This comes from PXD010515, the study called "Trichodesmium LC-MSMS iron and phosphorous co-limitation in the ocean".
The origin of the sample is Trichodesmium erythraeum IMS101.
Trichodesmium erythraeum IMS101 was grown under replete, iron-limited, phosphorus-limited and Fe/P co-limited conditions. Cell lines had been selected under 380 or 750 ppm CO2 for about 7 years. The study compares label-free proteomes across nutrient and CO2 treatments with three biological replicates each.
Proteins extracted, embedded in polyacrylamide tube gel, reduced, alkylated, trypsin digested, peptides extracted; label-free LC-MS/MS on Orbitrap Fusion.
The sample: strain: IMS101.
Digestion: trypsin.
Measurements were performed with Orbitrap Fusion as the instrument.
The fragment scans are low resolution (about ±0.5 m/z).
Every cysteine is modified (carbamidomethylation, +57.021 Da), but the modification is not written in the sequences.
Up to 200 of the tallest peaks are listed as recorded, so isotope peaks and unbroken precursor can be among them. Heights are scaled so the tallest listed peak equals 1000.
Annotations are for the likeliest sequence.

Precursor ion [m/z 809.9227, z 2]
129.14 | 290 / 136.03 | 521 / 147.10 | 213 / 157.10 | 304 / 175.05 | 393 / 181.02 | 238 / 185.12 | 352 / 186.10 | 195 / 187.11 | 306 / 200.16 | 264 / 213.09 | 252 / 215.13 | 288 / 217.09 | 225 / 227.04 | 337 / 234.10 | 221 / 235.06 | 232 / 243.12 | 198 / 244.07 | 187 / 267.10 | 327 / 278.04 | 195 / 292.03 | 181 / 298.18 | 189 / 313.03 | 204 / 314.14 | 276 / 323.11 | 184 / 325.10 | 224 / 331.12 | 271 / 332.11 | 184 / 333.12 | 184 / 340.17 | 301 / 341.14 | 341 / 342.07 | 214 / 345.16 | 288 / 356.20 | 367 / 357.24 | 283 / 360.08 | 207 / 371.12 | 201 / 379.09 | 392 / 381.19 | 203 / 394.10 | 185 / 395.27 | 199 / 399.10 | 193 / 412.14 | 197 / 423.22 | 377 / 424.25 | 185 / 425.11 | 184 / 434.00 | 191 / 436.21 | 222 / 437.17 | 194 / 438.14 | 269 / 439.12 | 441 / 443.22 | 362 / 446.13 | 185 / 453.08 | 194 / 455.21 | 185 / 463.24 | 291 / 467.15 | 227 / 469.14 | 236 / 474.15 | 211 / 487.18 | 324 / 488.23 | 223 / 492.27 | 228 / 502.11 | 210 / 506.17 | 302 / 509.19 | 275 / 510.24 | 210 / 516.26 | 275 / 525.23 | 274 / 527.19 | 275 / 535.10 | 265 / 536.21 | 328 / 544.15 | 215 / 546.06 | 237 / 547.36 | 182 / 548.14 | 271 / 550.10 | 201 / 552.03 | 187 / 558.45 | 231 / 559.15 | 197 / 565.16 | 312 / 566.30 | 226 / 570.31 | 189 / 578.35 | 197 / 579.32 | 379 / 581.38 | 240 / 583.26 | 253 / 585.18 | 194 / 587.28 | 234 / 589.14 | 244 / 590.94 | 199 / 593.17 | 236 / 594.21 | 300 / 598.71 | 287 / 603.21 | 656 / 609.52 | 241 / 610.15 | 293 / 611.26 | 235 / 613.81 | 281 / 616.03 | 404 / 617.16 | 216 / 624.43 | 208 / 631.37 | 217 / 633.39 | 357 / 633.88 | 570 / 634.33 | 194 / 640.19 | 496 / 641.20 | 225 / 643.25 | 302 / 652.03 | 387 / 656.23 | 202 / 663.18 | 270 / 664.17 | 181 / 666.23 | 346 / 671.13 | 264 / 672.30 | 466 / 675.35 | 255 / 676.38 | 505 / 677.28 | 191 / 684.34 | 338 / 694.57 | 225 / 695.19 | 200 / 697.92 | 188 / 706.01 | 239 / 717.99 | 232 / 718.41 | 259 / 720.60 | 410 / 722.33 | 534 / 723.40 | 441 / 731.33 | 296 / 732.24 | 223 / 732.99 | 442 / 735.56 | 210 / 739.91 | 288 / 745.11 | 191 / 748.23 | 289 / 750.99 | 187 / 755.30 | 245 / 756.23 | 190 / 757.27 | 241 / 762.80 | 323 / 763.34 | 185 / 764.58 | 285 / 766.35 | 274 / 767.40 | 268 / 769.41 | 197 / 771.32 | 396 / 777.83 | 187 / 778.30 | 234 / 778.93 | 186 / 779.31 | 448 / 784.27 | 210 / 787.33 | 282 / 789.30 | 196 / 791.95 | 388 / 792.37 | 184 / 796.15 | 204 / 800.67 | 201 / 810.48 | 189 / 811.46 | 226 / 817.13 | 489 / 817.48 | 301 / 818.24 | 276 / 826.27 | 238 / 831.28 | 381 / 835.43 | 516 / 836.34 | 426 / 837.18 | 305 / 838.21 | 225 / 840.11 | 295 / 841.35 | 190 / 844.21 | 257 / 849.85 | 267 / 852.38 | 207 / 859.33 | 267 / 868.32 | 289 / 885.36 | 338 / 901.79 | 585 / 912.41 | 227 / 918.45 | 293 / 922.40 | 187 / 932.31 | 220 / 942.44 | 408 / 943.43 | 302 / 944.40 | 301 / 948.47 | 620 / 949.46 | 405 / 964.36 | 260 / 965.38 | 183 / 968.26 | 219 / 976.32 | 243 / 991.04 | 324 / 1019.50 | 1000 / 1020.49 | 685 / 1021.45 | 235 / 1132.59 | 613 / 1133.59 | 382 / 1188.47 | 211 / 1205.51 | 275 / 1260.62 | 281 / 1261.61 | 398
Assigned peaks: 175.05: y1 +R, 559.15: y5, 722.33: y6 +Y, 835.43: y7 +I, 948.47: y8 +I, 1019.50: y9 +A, 1132.59: y10 +I, 1260.62: y11 +Q, 487.18: b4, 784.27: b7 +IAI, 1188.47: b10 +IYQ, 157.10: y1-H2O, 356.20: y3-H2O, 227.04: b2-H2O, 469.14: b4-H2O, 583.26: b5-NH3, 766.35: b7-H2O, 217.09: a2, 331.12: a3, 136.03: imm(Y), 949.46: y8 13C, 1020.49: y9 13C, 1133.59: y10 13C
Rank 1: M(+15.99)PNQIAIIYQGQAR - 99%
Chemical formula: C70H115N21O21S
Precursor mass error: +0.7 ppm
Bonds covered: 9 of 13
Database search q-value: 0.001
Protein's organism: Trichodesmium erythraeum
Precursor neutral mass: 1617.831 Da
Residues the ladder does not order: M1-N3, G11-A13